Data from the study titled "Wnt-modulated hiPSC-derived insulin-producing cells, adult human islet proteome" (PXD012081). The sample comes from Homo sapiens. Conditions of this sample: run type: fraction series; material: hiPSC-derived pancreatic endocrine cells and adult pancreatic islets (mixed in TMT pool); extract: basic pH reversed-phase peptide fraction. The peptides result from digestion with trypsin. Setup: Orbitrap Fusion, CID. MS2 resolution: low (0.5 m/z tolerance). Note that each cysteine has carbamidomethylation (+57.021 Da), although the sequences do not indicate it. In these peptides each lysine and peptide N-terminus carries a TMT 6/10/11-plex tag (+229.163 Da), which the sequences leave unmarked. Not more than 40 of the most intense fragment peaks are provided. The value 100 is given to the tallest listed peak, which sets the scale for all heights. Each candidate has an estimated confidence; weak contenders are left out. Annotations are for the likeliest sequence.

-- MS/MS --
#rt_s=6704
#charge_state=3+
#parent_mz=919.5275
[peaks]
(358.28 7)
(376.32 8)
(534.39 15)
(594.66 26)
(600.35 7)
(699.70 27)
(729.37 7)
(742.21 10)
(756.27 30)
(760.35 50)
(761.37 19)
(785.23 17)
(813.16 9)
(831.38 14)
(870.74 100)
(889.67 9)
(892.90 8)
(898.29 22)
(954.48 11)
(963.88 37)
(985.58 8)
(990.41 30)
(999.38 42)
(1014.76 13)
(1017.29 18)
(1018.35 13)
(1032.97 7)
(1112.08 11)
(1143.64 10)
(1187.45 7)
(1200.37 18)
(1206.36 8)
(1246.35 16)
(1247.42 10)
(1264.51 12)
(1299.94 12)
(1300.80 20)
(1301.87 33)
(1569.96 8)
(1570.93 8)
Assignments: 376.32 (y(1)); 534.39 (y(3)); 760.35 (y(5)); 831.38 (y(6)); 1017.29 (y(8)); 1246.35 (y(11)); 1569.96 (y(14)); 785.23 (y(14)(2+)); 1014.76 (y(16)(2+)); 1143.64 (y(18)(2+)); 1200.37 (y(19)(2+)); 600.35 (b(3)); 729.37 (b(4)); 1187.45 (b(6)); 699.70 (b(8)(2+)); 756.27 (b(9)(2+)); 813.16 (b(11)(2+)); 870.74 (b(12)(2+)); 999.38 (b(15)(2+)); 1112.08 (b(17)(2+)); 742.21 (y(5)-H2O); 954.48 (b(14)-H2O(2+)); 963.88 (y(15)(2+) or b(14)(2+)); 990.41 (b(15)-H2O(2+) or b(15)-NH3(2+)); 761.37 (y(5) M+1); 1018.35 (y(8) M+1); 1247.42 (y(11) M+1); 1570.93 (y(14) M+1)
Peptide: QIEETKPLLGGDVSAPEGTK (near certain)
PTMs: only the fixed ones | Chemical formula: C113[13C]12H209N26[15N]3O39 | Calculated mass: 2755.5576 Da | Error: +1.1 ppm | Bonds covered: 13 of 19 | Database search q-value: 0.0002